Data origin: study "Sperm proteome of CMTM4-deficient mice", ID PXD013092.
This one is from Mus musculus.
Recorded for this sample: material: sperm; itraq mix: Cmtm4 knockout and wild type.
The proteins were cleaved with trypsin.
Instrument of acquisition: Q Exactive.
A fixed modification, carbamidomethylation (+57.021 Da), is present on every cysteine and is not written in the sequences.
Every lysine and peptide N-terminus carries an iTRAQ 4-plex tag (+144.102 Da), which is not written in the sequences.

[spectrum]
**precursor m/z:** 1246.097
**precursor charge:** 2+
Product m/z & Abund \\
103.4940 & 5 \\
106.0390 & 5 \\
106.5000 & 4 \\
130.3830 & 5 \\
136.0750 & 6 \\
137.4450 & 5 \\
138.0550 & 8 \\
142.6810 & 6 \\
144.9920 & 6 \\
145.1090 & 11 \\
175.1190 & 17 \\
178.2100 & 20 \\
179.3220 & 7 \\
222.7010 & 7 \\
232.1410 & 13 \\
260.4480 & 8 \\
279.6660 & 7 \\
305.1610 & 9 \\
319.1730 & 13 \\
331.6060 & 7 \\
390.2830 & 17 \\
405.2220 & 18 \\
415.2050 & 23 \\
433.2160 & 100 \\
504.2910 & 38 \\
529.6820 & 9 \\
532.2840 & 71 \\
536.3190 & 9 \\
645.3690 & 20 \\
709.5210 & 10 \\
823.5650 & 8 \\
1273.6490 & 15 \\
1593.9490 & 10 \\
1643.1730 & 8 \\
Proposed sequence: SSNVLSEDQDSYLCNVTLFR
Probability correct: 0.90
Modifications: only the fixed ones
Matched intensity: 66%
Bond coverage: 7 of 19
Source protein: V-type proton ATPase subunit C 1 (Atp6v1c1, Q9Z1G3)
Residues: 212-231
Taxon: Mus musculus
Order taken from the database: S6-V16, T17-F19
Explained peaks:
m/z 136.0750: Y immonium
m/z 145.1090: cleaved tag
m/z 175.1190: y1
m/z 232.1410: b1
m/z 305.1610: y2-NH3
m/z 319.1730: b2
m/z 405.2220: a3
m/z 415.2050: b3-H2O
m/z 433.2160: b3
m/z 504.2910: a4
m/z 532.2840: b4
m/z 536.3190: y4
m/z 645.3690: b5